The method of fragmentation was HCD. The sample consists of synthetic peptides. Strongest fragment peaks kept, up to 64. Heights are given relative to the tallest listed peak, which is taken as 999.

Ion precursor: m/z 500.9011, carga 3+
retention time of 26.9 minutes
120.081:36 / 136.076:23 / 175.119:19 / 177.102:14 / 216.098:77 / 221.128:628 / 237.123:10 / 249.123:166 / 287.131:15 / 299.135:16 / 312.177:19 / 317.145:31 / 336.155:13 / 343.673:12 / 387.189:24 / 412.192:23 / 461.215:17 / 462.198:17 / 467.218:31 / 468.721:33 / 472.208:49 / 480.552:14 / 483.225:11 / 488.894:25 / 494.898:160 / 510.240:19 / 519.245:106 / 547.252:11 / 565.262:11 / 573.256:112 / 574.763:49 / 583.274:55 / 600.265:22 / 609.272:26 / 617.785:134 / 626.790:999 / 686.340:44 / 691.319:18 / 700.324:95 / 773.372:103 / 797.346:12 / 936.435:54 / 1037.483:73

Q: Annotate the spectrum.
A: imm. F (120.081), imm. Y (136.076), y1 (175.119), int SQ (216.098), a2 (221.128), b2 (249.123), y4++ (287.131), int SQT-H2O (299.135), y2 (312.177), int SQT (317.145), b3 (336.155), y5++ (343.673), y6++ (387.189), int SLTC(+57.02) (462.198), y11+++ (467.218), y7++ (468.721), y3 (472.208), precursor-H2O+++ (494.898), y8-H2O++ (510.240), y8++ (519.245), b5-H2O (547.252), b5 (565.262), y4 (573.256), y9-NH3++ (574.763), y9++ (583.274), y10-H2O++ (617.785), y10++ (626.790), y5 (686.340), y11-H2O++ (691.319), y11++ (700.324), y6 (773.372), b7-H2O (797.346), y7 (936.435), y8 (1037.483)

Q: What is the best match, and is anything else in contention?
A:
1) TFSQTYSLTC(+57.02)HR	99%